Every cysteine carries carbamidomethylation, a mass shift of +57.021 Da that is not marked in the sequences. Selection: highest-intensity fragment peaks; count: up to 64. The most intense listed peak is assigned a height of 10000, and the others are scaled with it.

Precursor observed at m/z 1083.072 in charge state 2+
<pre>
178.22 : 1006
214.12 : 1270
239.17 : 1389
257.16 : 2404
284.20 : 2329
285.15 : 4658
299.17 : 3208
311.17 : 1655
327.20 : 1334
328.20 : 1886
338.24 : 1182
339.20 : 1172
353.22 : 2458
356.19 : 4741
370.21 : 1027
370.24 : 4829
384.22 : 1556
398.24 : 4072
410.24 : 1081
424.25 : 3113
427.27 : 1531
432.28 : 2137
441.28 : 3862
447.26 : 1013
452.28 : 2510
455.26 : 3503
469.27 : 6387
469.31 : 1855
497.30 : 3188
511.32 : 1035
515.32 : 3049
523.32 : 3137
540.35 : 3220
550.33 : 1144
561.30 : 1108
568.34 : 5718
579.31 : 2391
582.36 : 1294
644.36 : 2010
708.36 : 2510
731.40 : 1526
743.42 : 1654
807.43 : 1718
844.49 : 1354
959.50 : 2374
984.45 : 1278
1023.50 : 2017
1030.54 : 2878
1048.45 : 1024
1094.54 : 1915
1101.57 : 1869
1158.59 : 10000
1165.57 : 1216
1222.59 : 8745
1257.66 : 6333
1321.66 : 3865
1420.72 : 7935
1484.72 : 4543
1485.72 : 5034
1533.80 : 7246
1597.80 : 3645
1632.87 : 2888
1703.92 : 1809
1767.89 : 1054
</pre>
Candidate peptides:
1. LAGGVAVLYVGAASEVEM[+15.9949]K[+28.0313]EK [0.85]
Mods: oxidation on M18 and dimethylation on K19
Monoisotopic mass: 2164.1450 Da
Backbone bonds with an ion: 14 of 20
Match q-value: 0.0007
From protein: Chaperonin GroEL (groEL, A5FIV1)
Residues the ladder does not order: L1-G4, S14-E15, K19-K21
Peaks accounted for: 214.12 (int. GGV), 284.20 (int. AVL), 285.15 (int. AGGV), 299.17 (b(4)), 327.20 (int. GVAV), 370.24 (a(5)), 398.24 (b(5)), 432.28 (y(3)), 441.28 (a(6)), 447.26 (int. AVLY), 469.27 (b(6)), 515.32 (y(4)-CH4SO), 540.35 (a(7)), 550.33 (b(7)-H2O), 561.30 (y(4)-H2O), 568.34 (b(7)), 579.31 (y(4)), 644.36 (y(5)-CH4SO), 708.36 (y(5)), 743.42 (y(6)-CH4SO), 807.43 (y(6)), 844.49 (b(9)), 959.50 (y(8)-CH4SO), 1023.50 (y(8)), 1030.54 (y(9)-CH4SO), 1094.54 (y(9)), 1101.57 (y(10)-CH4SO), 1158.59 (y(11)-CH4SO), 1165.57 (y(10)), 1222.59 (y(11)), 1257.66 (y(12)-CH4SO), 1321.66 (y(12)), 1420.72 (y(13)-CH4SO), 1484.72 (y(13)), 1485.72 (y(13) M+1), 1533.80 (y(14)-CH4SO), 1597.80 (y(14)), 1632.87 (y(15)-CH4SO), 1703.92 (y(16)-CH4SO)

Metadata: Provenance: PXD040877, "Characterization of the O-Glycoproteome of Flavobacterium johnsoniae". Material from Flavobacterium johnsoniae UW101 was analysed. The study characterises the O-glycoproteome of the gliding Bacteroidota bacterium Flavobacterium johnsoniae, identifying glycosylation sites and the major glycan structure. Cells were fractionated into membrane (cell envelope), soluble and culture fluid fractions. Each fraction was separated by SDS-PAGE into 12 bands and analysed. Proteins were subjected to digestion with trypsin. Which instrument? Orbitrap Fusion Lumos.